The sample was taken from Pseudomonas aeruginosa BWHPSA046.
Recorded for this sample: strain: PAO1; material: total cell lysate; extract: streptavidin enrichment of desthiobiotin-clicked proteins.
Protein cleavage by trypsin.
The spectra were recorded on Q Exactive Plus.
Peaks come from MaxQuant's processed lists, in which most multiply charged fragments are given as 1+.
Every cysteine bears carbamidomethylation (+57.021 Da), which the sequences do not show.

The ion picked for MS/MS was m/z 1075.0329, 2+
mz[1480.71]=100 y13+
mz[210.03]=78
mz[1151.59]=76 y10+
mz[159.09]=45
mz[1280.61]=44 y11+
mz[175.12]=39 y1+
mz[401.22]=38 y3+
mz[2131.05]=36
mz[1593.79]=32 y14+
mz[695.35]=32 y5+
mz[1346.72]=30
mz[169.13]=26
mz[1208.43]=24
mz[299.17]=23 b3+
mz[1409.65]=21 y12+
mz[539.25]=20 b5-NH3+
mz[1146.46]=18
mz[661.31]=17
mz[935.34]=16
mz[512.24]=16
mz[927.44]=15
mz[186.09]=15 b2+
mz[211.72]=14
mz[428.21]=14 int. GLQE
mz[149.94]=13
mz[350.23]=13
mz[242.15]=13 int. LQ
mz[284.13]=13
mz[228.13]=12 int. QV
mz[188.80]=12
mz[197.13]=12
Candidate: QGLQELAEEGATQVFFPER
Match confidence: confident
Mass error: +1.2 ppm; Matched intensity: 55%; From protein: Peptide chain release factor 3 (prfC, Q9HXB0); Protein positions: 411-429